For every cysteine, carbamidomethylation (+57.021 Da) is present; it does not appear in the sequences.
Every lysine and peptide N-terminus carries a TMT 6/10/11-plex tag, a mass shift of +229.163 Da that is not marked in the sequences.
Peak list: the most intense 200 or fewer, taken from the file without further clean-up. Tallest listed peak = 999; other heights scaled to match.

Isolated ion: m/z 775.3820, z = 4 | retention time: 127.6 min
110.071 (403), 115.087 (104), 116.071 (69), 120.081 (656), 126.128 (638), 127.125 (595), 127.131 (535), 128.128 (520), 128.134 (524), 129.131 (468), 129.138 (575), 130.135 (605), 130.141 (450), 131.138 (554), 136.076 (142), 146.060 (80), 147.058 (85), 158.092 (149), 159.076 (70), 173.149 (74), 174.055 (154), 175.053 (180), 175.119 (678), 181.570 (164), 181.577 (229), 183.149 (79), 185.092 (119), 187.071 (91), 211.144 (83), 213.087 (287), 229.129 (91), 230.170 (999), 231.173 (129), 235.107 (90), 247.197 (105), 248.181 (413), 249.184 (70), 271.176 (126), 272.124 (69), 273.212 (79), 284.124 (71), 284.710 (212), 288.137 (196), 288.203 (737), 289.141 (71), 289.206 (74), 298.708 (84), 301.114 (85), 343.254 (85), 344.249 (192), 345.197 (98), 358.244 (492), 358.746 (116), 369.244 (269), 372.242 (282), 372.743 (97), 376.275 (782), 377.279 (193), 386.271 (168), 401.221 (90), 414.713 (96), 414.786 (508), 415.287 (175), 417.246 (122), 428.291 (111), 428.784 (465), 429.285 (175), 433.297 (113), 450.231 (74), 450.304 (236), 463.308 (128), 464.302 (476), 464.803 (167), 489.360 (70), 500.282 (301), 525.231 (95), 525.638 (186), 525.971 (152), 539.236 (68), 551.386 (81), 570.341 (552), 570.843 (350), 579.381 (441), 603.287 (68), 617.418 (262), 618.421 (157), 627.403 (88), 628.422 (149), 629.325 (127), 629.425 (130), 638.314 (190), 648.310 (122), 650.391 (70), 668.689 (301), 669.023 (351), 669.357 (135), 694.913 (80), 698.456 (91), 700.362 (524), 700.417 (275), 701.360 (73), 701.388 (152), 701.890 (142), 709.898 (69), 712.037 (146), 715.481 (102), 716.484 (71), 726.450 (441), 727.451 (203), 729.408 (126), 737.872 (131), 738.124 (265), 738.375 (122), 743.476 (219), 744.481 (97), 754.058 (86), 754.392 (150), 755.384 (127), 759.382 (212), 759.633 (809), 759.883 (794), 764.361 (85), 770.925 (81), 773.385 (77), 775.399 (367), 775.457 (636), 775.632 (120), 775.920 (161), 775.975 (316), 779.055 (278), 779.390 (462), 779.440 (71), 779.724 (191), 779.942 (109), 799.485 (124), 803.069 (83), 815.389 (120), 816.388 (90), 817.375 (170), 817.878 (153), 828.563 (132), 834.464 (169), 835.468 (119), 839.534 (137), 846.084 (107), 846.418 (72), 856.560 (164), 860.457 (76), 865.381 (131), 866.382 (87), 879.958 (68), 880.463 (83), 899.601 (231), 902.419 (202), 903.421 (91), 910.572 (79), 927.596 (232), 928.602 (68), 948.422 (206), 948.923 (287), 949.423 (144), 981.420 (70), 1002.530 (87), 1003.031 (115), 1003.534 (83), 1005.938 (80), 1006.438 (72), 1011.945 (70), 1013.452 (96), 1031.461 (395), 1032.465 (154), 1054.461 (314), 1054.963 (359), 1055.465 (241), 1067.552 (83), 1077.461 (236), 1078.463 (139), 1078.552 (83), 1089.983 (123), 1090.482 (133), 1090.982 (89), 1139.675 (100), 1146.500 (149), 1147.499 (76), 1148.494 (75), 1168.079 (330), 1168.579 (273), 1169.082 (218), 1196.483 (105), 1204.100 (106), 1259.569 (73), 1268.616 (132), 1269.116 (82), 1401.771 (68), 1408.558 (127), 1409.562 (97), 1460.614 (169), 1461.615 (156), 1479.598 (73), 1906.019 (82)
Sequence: RPLFLAPDFDRW(+31.99)LDESDAEM(+15.99)ELR
Match confidence: strong
PTMs: dioxidation on W12 and oxidation on M20 | Chemical formula: C134[13C]4H209N34[15N]O44S | Theoretical neutral mass: 3097.5018 Da | Precursor mass error: -0.9 ppm | Explained intensity: 51% | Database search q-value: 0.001 | Organism: Mus musculus | Order not fixed by the main ion series: P2-L3, P7-D8, F9-D10, W12-D14, E15-D17, A18-M20
Assignments: 175.12 = y1+, 288.20 = y2+, 417.25 = y3+, 764.36 = y6+, 386.27 = b1+, 298.71 = b3++, 743.48 = b4+, 372.24 = b4++, 856.56 = b5+, 428.78 = b5++, 927.60 = b6+, 464.30 = b6++, 1139.68 = b8+, 570.34 = b8++, 1401.77 = b10+, 701.39 = b10++, 779.44 = b11++, 1002.53 = b14++, 668.69 = b14+++, 1168.08 = b17++, 779.06 = b17+++, 158.09 = y1-NH3+, 271.18 = y2-NH3+, 500.28 = y4-CH4SO+, 629.33 = y5-CH4SO+, 700.36 = y6-CH4SO+, 815.39 = y7-CH4SO+, 902.42 = y8-CH4SO+, 1031.46 = y9-CH4SO+, 1259.57 = y11-CH4SO+, 579.38 = b3-NH3+, 726.45 = b4-NH3+, 839.53 = b5-NH3+, 910.57 = b6-NH3+, 770.93 = b11-NH3++, 879.96 = b12-NH3++, 715.48 = a4+, 828.56 = a5+, 899.60 = a6+, 759.38 = precursor-CH4SO++++, 284.12 = int. APD, 603.29 = int. DRW(+31.99)L, 120.08 = Imm-F, 230.17 = cleaved tag, 126.13 = reporter, 127.13 = reporter, 127.13 = reporter, 128.13 = reporter, 128.13 = reporter, 129.13 = reporter, 129.14 = reporter, 130.14 = reporter, 130.14 = reporter, 131.14 = reporter, 231.17 = cleaved tag iso1, 289.21 = y2+ iso1, 372.74 = b4++ iso1, 429.29 = b5++ iso1, 464.80 = b6++ iso1, 570.84 = b8++ iso1, 669.02 = b14+++ iso1, 669.36 = b14+++ iso2, 701.36 = y6-CH4SO+ iso1, 701.89 = b10++ iso1, 716.48 = a4+ iso1, 727.45 = b4-NH3+ iso1, 744.48 = b4+ iso1, 779.39 = b17+++ iso1, 779.72 = b17+++ iso2, 779.94 = b11++ iso1, 816.39 = y7-CH4SO+ iso1, 880.46 = b12-NH3++ iso1, 903.42 = y8-CH4SO+ iso1, 928.60 = b6+ iso1, 1003.03 = b14++ iso1, 1003.53 = b14++ iso2, 1032.47 = y9-CH4SO+ iso1, 1168.58 = b17++ iso1, 1169.08 = b17++ iso2

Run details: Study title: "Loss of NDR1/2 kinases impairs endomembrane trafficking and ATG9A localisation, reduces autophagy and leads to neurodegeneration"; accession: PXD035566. The sample material stems from Mus musculus. The digest was prepared with trypsin. The measurements used Orbitrap Eclipse as the mass spectrometer and HCD for fragmentation.